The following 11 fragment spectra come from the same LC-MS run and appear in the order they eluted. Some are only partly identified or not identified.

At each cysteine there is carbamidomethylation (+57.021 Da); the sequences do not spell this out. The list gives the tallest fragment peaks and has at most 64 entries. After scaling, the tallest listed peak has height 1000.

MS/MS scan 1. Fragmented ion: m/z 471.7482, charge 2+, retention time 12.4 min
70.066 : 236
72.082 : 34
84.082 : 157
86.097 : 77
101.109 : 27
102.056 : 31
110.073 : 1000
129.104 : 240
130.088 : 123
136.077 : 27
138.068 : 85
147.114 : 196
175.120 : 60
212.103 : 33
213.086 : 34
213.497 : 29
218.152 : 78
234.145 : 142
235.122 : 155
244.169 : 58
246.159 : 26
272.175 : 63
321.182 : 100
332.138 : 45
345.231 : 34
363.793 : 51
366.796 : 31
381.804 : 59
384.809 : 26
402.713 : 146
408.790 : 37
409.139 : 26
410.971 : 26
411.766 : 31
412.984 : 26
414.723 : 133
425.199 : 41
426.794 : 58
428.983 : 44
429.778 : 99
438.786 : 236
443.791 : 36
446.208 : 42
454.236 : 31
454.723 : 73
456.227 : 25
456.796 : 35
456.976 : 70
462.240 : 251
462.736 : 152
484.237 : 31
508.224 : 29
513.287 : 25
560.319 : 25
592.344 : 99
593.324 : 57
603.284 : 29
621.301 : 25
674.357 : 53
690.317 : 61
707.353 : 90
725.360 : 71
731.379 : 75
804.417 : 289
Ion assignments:
y1 +R: 175.12
y2 +A: 246.16
y3 +V: 345.23
y5 +SQ: 560.32
y6 +N: 674.36
y7 +G: 731.38
y8(2+) +P: 414.72
b2 +NP: 212.10
p-H2O(2+): 462.74
imm(P): 70.07
imm(V): 72.08
Candidate sequences:
  NPGNSQVAR, probable
Chemical formula: C37H63N15O14; Calculated mass: 941.4679 Da; Organism: Homo sapiens; Precursor neutral mass: 941.482 Da; Specificity: one end was not made by the enzyme

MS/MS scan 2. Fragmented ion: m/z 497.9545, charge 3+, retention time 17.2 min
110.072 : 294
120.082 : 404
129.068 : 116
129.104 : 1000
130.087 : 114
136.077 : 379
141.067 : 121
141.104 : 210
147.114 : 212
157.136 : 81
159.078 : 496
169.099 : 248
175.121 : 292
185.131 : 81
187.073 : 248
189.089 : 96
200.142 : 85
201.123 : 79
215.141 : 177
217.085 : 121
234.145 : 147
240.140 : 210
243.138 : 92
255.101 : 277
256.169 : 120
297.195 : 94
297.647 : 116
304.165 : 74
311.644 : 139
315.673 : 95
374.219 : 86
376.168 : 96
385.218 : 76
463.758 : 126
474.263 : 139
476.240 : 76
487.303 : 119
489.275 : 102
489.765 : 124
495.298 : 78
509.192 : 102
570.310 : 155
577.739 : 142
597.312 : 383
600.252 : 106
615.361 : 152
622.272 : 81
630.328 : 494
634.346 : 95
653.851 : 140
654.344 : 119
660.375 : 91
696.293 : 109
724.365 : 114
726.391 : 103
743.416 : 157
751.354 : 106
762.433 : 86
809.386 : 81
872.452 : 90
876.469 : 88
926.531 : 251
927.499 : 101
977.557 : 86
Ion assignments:
y1 +K: 147.11
y2 +S: 234.15
y6: 476.24
y8 +PG: 630.33
y11(2+) +PAK: 463.76
y14(2+) +AAA: 570.31
b2 +PA: 169.10
b3 +A: 240.14
b6 +LAA: 495.30
y1-H2O: 129.10
y1-NH3: 130.09
y16-NH3(2+): 653.85
a2: 141.10
Candidate sequences:
  PAALAAAPAKPGGAGGSK, probable
Chemical formula: C65H110N20O20; Calculated mass: 1490.8205 Da; Organism: Homo sapiens; Precursor neutral mass: 1490.842 Da

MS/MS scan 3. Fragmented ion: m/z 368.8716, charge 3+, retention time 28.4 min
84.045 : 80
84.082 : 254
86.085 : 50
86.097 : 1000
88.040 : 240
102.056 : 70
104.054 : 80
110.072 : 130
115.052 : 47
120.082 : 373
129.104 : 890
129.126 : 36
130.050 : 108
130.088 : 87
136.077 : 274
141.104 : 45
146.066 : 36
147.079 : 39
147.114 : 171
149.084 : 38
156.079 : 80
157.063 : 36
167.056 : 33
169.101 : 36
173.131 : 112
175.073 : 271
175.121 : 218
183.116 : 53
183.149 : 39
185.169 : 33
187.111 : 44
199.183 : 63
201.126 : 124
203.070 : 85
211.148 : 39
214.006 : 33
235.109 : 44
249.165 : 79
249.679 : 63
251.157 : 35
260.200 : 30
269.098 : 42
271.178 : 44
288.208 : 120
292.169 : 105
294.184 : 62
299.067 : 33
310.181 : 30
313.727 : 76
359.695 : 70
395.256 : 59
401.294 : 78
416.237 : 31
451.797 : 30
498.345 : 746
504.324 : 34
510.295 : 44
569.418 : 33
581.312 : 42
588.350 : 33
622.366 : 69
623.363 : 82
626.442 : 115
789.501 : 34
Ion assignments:
y1 +K: 147.11
y2 +F: 294.18
y6(2+): 359.70
y7(2+) +L: 416.24
b2 +SS: 175.07
b6: 581.31
y1-H2O: 129.10
y1-NH3: 130.09
b2-H2O: 157.06
a2: 147.08
imm(K-NH3): 84.08
imm(L/I): 86.10
imm(M): 104.05
imm(H): 110.07
imm(F): 120.08
Candidate sequences:
  SSVLHGMVFK, probable
Chemical formula: C50H81N13O13S; Calculated mass: 1103.5798 Da; Organism: Homo sapiens; Precursor neutral mass: 1103.593 Da; Specificity: one end was not made by the enzyme

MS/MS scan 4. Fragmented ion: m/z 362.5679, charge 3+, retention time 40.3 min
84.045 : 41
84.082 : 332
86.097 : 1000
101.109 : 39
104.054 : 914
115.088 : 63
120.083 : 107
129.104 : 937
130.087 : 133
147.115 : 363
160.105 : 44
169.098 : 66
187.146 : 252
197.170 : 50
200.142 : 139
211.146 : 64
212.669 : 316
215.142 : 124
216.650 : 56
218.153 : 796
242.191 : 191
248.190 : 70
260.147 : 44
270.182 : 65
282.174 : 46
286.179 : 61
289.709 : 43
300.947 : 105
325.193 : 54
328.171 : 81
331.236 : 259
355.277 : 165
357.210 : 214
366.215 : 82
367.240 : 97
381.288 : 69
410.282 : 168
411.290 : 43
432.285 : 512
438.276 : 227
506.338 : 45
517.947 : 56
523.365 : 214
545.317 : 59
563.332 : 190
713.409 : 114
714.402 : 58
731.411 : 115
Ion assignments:
y1 +K: 147.12
y2 +A: 218.15
y3 +I: 331.24
y4 +T: 432.29
y4(2+): 216.65
y5 +M: 563.33
y5(2+): 282.17
y7 +PA: 731.41
y7(2+): 366.22
b2 +LK: 242.19
b3 +I: 355.28
b5 +PA: 523.37
y1-H2O: 129.10
y1-NH3: 130.09
y2-H2O: 200.14
y5-H2O: 545.32
y7-H2O: 713.41
y7-NH3: 714.40
y7-H2O(2+): 357.21
b5-NH3: 506.34
int PA: 169.10
int TI-CO: 187.15
int IP: 211.15
int TI: 215.14
int TIA: 286.18
int KIPA: 410.28
imm(K-NH3): 84.08
imm(L/I): 86.10
imm(K): 101.11
imm(M): 104.05
Candidate sequences:
  LKIPAMTIAK, secure
Chemical formula: C50H92N12O12S; Calculated mass: 1084.6678 Da; Organism: Homo sapiens; Precursor neutral mass: 1084.682 Da; Specificity: one end was not made by the enzyme

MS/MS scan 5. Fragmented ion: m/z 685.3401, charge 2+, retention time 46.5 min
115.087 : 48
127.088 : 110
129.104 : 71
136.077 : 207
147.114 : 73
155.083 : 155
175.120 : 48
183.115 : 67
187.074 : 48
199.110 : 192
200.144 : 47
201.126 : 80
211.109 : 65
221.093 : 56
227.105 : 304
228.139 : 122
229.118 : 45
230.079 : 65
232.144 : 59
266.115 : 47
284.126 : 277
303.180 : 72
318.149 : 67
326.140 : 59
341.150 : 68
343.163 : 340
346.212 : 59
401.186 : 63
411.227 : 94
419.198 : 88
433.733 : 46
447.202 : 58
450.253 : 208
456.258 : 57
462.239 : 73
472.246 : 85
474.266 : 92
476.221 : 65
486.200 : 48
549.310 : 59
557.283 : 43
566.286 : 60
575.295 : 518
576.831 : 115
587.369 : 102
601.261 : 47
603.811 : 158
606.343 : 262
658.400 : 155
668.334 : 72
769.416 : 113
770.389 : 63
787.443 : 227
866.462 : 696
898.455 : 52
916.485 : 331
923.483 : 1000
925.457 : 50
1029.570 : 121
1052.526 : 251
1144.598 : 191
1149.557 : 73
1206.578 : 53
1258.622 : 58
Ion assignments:
y1 +R: 175.12
y2 +G: 232.14
y3 +A: 303.18
y4 +F: 450.25
y5 +V: 549.31
y6 +G: 606.34
y7 +Y: 769.42
y8 +P: 866.46
y8(2+): 433.73
y9 +G: 923.48
y9(2+): 462.24
y10 +E: 1052.53
y11 +P: 1149.56
y11(2+): 575.30
y12 +G: 1206.58
y12(2+): 603.81
b2 +YG: 221.09
b3 +P: 318.15
b6 +EGP: 601.26
y11-H2O(2+): 566.29
b5-H2O: 486.20
int GP-CO: 127.09
int GP: 155.08
int EG: 187.07
int PE-CO: 199.11
int PE: 227.11
int GPE-H2O: 266.12
int GPE: 284.13
int GPEG: 341.15
imm(Y): 136.08
Candidate sequences:
  YGPEGPYGVFAGR, secure
Chemical formula: C64H88N16O18; Calculated mass: 1368.6463 Da; Organism: Homo sapiens; Precursor neutral mass: 1368.666 Da; Specificity: one end was not made by the enzyme

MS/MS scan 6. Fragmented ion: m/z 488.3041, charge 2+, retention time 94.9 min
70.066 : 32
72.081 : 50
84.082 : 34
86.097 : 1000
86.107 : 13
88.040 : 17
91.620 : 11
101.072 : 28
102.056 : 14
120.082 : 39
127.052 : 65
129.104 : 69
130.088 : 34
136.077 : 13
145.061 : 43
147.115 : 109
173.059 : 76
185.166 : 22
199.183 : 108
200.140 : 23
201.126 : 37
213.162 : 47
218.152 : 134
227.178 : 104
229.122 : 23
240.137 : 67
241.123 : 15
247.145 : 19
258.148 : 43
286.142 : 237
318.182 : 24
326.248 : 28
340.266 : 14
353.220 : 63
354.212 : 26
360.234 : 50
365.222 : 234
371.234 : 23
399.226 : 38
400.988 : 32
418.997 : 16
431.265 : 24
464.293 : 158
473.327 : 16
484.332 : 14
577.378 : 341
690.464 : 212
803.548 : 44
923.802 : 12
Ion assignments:
y1 +K: 147.12
y4 +GFL: 464.29
y5 +L: 577.38
y6 +L: 690.46
y7 +L: 803.55
b2 +GD: 173.06
b3 +L: 286.14
b4 +L: 399.23
y1-H2O: 129.10
y1-NH3: 130.09
a2: 145.06
a3: 258.15
a4: 371.23
int LL-CO: 199.18
int DL-CO: 201.13
int LL: 227.18
int DL: 229.12
int LLL: 340.27
imm(K-NH3): 84.08
imm(L/I): 86.10
imm(D): 88.04
imm(F): 120.08
Candidate sequences:
  GDLLLGFLK, secure
Chemical formula: C47H78N10O12; Calculated mass: 974.5801 Da; Organism: Homo sapiens; Precursor neutral mass: 974.594 Da; Specificity: one end was not made by the enzyme

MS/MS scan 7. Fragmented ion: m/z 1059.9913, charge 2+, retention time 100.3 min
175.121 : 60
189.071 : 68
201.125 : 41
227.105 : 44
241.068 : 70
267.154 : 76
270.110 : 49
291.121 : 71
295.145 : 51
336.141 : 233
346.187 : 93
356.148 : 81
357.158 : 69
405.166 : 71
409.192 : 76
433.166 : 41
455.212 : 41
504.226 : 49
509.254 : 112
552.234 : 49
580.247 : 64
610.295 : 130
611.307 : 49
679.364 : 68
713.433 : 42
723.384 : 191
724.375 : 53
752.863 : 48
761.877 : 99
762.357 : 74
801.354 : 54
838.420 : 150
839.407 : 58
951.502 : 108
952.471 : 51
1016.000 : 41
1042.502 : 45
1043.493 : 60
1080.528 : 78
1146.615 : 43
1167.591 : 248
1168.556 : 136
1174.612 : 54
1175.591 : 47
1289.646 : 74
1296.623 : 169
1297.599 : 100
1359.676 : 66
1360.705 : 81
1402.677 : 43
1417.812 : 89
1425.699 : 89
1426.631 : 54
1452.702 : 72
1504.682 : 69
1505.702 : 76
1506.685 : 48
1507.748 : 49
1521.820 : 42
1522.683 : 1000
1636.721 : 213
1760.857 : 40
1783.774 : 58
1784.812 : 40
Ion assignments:
y1 +R: 175.12
y3 +GN: 346.19
y4 +Y: 509.25
y5 +T: 610.30
y6 +L: 723.38
y7 +D: 838.42
y8 +L: 951.50
y9 +E: 1080.53
y10 +S: 1167.59
y11 +E: 1296.62
y13(2+) +PE: 761.88
b2 +GM: 189.07
b3 +F: 336.14
y13-H2O: 1504.68
y13-NH3: 1505.70
y13-H2O(2+): 752.86
int PE: 227.11
int FF-CO: 267.15
int FF: 295.15
int PEE: 356.15
int FFN: 409.19
Candidate sequences:
  GMFFNPEESELDLTYGNR, secure
Chemical formula: C93H135N23O32S; Calculated mass: 2117.9364 Da; Organism: Homo sapiens; Precursor neutral mass: 2117.968 Da; Specificity: one end was not made by the enzyme

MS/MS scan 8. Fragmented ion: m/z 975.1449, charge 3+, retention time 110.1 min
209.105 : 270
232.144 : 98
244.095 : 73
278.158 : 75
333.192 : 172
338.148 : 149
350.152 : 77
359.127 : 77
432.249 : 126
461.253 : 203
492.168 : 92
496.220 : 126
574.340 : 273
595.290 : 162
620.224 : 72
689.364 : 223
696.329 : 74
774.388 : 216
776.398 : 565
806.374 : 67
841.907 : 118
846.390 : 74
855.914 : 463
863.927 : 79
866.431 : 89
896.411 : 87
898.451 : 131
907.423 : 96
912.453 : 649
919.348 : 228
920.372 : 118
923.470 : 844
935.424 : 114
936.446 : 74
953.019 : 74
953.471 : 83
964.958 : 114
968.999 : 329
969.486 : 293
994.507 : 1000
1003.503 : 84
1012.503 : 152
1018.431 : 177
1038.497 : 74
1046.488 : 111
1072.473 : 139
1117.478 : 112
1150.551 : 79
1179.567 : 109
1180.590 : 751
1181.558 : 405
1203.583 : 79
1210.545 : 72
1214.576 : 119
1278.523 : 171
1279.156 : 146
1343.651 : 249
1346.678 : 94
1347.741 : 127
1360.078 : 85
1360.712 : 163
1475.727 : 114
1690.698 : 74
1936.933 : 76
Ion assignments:
y2 +MK: 278.16
y12: 1475.73
y15(2+) +PPG: 863.93
y21(2+): 1150.55
Candidate sequences:
  GPEGPQGPPGHQGPPGPDECEILDIIMK via the M+1 peak, outside chance
Precursor neutral mass: 2922.413 Da (M+1 peak)

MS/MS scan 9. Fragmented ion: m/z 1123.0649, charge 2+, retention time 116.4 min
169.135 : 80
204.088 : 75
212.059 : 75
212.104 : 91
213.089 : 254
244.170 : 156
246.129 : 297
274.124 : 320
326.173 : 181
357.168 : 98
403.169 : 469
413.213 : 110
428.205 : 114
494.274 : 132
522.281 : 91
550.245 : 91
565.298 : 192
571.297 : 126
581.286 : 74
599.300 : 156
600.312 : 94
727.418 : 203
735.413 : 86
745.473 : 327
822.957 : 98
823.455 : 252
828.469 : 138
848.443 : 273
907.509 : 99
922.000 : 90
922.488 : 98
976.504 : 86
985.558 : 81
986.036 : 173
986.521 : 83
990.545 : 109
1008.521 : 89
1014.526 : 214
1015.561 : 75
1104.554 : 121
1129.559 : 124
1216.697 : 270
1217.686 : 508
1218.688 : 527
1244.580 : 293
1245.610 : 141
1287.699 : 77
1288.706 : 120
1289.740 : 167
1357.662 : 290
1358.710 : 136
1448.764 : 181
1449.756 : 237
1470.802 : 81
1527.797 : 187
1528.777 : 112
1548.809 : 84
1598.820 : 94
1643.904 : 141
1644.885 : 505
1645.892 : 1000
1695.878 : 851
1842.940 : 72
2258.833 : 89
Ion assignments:
y7: 727.42
y8 +T: 828.47
y10 +GE: 1014.53
y11 +D: 1129.56
y12 +D: 1244.58
y13 +I: 1357.66
y15 +GL: 1527.80
y16 +A: 1598.82
y17 +P: 1695.88
y17(2+): 848.44
y18 +F: 1842.94
b2 +CI: 274.12
b3 +E: 403.17
b4 +F: 550.25
a2: 246.13
Candidate sequences:
  CIEFPAGLIDDGETPEAAALR, secure
Chemical formula: C97H153N25O34S; Calculated mass: 2244.0732 Da; Organism: Homo sapiens; Precursor neutral mass: 2244.115 Da; Specificity: one end was not made by the enzyme

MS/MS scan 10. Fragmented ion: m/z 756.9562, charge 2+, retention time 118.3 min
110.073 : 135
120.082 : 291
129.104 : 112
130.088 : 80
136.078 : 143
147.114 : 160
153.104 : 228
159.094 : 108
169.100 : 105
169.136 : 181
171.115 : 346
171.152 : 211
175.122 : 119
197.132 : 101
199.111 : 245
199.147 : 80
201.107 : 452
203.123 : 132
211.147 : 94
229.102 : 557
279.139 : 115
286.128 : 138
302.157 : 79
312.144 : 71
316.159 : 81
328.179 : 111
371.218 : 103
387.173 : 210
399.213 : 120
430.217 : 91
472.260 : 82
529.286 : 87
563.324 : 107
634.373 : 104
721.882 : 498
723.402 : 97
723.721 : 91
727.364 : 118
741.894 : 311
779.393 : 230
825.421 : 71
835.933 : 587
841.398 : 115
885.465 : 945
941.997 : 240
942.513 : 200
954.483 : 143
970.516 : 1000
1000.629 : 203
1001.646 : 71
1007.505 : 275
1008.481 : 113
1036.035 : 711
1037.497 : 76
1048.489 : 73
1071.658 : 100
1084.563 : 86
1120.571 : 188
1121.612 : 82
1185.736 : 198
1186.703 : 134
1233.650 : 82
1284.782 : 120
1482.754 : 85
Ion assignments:
y1 +K: 147.11
y10: 1000.63
y11 +A: 1071.66
y12 +N: 1185.74
y13 +V: 1284.78
b2 +PM: 229.10
y1-NH3: 130.09
y13-NH3(2+): 634.37
a2: 201.11
Candidate sequences:
  PMVNAGAIVVTSLIK, uncertain
Precursor neutral mass: 1511.898 Da

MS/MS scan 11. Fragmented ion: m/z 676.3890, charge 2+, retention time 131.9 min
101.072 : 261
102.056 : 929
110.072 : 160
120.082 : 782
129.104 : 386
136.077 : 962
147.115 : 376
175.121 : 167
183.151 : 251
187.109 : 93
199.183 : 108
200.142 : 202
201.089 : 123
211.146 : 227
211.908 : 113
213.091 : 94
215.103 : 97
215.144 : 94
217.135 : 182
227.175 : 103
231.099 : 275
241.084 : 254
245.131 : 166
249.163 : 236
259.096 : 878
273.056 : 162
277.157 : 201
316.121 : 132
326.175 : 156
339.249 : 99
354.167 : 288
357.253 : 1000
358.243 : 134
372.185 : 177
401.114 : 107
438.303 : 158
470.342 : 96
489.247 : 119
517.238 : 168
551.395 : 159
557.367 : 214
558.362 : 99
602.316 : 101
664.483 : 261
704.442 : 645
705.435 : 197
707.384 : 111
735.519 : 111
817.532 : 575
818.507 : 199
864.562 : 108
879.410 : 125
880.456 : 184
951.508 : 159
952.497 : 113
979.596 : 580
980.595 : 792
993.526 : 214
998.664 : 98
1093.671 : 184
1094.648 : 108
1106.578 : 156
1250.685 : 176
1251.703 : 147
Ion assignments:
y1 +K: 147.12
y3 +PI: 357.25
y4 +L: 470.34
y5 +S: 557.37
y6 +F: 704.44
y7 +L: 817.53
y8 +Y: 980.60
y9 +I: 1093.67
b2 +EE: 259.10
b3 +I: 372.19
y1-H2O: 129.10
b2-H2O: 241.08
b3-H2O: 354.17
b4-H2O: 517.24
a1: 102.06
a2: 231.10
int LP-CO: 183.15
int LP: 211.15
int IY-CO: 249.16
int IY: 277.16
imm(F): 120.08
imm(Y): 136.08
Candidate sequences:
  EEIYLFSLPIK, secure
Chemical formula: C66H102N12O18; Calculated mass: 1350.7435 Da; Organism: Homo sapiens; Precursor neutral mass: 1350.763 Da; Specificity: one end was not made by the enzyme

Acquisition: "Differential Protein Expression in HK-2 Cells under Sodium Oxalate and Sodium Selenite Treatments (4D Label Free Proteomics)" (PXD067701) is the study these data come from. Taxonomy: Homo sapiens. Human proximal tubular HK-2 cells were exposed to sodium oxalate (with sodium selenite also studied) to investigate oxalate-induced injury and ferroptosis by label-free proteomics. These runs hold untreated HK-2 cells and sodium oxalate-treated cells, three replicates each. Sample details: strain: HK-2; material: cells. The digestion used trypsin. Tandem mass spectra were obtained on Q Exactive by means of HCD fragmentation.